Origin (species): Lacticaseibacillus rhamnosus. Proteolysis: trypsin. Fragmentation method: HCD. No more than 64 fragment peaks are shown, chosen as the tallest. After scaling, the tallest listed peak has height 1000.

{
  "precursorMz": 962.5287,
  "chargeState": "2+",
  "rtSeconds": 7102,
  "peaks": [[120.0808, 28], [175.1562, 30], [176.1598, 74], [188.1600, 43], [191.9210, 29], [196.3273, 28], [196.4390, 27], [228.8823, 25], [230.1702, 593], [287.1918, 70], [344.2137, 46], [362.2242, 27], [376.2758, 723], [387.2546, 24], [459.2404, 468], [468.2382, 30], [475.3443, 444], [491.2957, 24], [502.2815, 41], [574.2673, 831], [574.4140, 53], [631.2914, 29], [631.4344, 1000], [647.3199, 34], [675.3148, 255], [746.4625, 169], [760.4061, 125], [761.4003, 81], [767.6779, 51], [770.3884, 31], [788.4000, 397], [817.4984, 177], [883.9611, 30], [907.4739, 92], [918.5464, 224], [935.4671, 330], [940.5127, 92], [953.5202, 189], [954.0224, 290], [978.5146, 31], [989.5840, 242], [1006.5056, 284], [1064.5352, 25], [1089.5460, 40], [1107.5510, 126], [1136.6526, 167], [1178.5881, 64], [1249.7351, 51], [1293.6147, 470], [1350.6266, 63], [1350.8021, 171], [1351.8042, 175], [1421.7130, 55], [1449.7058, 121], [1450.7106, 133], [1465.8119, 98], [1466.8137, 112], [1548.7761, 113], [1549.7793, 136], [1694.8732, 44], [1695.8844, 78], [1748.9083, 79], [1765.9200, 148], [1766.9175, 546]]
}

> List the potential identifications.
1) [+229.1629]-GGDDTLFATADGVVK[+229.1629] (99%)

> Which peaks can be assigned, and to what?
120.0808  imm(F)
230.1702  intact tag
287.1918  b(1)
344.2137  b(2)
376.2758  y(1)
459.2404  b(3)
475.3443  y(2)
574.2673  b(4)
574.4140  y(3)
631.4344  y(4)
647.3199  a(5)
675.3148  b(5)
746.4625  y(5)
760.4061  a(6)
770.3884  b(6)-H2O
788.4000  b(6)
817.4984  y(6)
907.4739  a(7)
918.5464  y(7)
935.4671  b(7)
953.5202  precursor-H2O^2
954.0224  precursor-H2O^2 M+1
978.5146  a(8)
989.5840  y(8)
1006.5056  b(8)
1089.5460  b(9)-H2O
1107.5510  b(9)
1136.6526  y(9)
1178.5881  b(10)
1249.7351  y(10)
1293.6147  b(11)
1350.6266  b(12)
1421.7130  a(13)
1449.7058  b(13)
1450.7106  b(13) M+1
1465.8119  y(12)
1466.8137  y(12) M+1
1548.7761  b(14)
1549.7793  b(14) M+1